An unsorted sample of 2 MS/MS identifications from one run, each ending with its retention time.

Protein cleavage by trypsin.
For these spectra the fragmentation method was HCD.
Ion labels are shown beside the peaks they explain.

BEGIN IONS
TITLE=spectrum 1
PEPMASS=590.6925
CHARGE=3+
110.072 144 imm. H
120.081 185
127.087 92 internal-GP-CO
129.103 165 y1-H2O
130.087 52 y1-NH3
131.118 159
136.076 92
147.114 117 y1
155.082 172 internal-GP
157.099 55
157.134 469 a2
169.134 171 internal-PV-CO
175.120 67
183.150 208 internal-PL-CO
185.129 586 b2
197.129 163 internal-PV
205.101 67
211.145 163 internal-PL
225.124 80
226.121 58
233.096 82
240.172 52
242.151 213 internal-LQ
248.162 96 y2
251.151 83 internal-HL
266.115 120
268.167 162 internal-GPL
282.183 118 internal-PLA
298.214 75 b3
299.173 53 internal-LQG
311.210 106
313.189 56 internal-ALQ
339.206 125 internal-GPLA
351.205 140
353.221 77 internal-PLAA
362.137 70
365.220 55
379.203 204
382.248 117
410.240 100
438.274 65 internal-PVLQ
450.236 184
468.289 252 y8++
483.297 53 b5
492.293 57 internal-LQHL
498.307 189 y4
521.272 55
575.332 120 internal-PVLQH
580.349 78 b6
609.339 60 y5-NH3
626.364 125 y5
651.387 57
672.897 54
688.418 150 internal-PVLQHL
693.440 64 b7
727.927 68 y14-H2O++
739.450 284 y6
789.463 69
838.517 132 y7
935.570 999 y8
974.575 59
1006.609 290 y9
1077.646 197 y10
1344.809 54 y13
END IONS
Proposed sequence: LALQGPLAAPVLQHLTK
Estimated probability: 99%
tR = 64.4 min

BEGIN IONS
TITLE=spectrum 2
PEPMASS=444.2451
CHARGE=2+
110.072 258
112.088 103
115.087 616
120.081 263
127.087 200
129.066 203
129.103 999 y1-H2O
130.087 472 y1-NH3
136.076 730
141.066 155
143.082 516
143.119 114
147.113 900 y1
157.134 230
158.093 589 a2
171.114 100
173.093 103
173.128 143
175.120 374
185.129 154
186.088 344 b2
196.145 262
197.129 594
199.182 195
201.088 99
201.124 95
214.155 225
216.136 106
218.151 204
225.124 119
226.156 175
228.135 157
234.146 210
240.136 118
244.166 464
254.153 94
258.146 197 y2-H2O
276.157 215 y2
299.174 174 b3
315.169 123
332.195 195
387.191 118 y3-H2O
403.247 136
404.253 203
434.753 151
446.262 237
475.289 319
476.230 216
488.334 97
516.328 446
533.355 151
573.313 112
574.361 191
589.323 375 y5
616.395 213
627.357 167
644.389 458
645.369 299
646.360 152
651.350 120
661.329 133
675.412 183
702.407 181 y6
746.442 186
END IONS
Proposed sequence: NAILAEEK
Estimated probability: 98%
tR = 17.2 min